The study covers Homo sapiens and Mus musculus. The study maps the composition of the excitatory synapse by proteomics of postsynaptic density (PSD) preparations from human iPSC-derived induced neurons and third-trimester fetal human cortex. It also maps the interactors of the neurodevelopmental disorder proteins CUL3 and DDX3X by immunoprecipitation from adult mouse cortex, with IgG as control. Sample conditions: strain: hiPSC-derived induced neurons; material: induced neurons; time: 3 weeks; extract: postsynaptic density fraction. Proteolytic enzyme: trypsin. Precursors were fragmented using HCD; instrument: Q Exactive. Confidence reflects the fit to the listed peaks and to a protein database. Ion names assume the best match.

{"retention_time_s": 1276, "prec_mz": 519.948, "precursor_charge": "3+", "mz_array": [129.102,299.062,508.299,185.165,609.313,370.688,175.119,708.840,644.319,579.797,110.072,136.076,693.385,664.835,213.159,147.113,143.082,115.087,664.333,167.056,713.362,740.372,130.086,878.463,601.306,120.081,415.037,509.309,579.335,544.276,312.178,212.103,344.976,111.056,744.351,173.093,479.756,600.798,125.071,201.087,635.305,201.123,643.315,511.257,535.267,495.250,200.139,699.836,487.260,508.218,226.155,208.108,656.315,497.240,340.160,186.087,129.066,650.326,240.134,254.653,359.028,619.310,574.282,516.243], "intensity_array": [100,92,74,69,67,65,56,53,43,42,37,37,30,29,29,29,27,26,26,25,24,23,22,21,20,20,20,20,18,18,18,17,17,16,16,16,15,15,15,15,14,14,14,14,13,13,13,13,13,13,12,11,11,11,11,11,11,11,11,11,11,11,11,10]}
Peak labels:
imm. H	110.07
y1+	175.12
a2+	185.17
b2+	213.16
y4++	254.65
y2+	312.18
int(QPN)	340.16
y9-NH3++	495.25
y4+	508.30
y5+	579.34
y11-NH3++	600.80
y11++	609.31
y12-NH3++	664.84
y6+	693.39
y8+	878.46
Candidate: VLQPNQGQNAPVHR
Confidence: confident
PTMs: none | Bond coverage: 8 of 13 | Measured neutral mass: 1556.822 Da | Order not shown by the fragments: V1-L2, P4-Q6, G7-Q8, P11-V12